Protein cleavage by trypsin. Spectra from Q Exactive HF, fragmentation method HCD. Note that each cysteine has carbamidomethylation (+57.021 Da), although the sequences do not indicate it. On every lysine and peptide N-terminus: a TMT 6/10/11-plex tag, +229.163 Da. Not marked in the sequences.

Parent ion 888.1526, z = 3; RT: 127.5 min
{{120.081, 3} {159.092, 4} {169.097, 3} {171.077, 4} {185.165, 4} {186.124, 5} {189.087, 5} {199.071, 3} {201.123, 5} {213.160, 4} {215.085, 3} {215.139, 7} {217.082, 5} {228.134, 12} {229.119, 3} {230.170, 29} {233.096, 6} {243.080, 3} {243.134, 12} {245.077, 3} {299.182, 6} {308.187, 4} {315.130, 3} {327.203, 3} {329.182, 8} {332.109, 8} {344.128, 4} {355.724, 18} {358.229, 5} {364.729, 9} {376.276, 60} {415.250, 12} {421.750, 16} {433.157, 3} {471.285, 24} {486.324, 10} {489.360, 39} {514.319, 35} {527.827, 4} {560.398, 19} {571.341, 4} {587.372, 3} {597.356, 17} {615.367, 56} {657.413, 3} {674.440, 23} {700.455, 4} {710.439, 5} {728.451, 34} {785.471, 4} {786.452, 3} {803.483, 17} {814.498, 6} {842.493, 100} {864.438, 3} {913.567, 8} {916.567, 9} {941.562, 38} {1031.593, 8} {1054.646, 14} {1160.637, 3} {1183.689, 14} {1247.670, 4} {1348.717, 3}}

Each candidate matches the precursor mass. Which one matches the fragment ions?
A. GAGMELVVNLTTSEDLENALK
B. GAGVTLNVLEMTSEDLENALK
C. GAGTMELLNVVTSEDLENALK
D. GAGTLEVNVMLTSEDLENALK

B, sequence GAGVTLNVLEMTSEDLENALK. Totals of matched b and y ions: 12 for A, 19 for B, 12 for C and 12 for D.

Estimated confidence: 99%
Marked peaks:
- TS-H2O internal, 171.077
- VL-CO internal, 185.165
- TS internal, 189.087
- SE-H2O internal, 199.071
- VT internal, 201.123
- VL internal, 213.160
- MT-H2O internal, 215.085
- TL internal, 215.139
- SE internal, 217.082
- LN internal, 228.134
- DL internal, 229.119
- tag ion, 230.170
- MT internal, 233.096
- LE internal, 243.134
- ED internal, 245.077
- ENA internal, 315.130
- LNV internal, 327.203
- TLN internal, 329.182
- SED internal, 332.109
- b2+, 358.229
- y1+, 376.276
- b3+, 415.250
- TSED internal, 433.157
- a4+, 486.324
- y2+, 489.360
- b4+, 514.319
- y3+, 560.398
- a5+, 587.372
- b5-H2O+, 597.356
- b5+, 615.367
- y4-NH3+, 657.413
- y4+, 674.440
- a6+, 700.455
- b6-H2O+, 710.439
- b6+, 728.451
- y5-H2O+, 785.471
- y5-NH3+, 786.452
- y5+, 803.483
- a7+, 814.498
- b7+, 842.493
- a8+, 913.567
- y6+, 916.567
- b8+, 941.562
- y7+, 1031.593
- b9+, 1054.646
- y8+, 1160.637
- b10+, 1183.689
- y9+, 1247.670
- y10+, 1348.717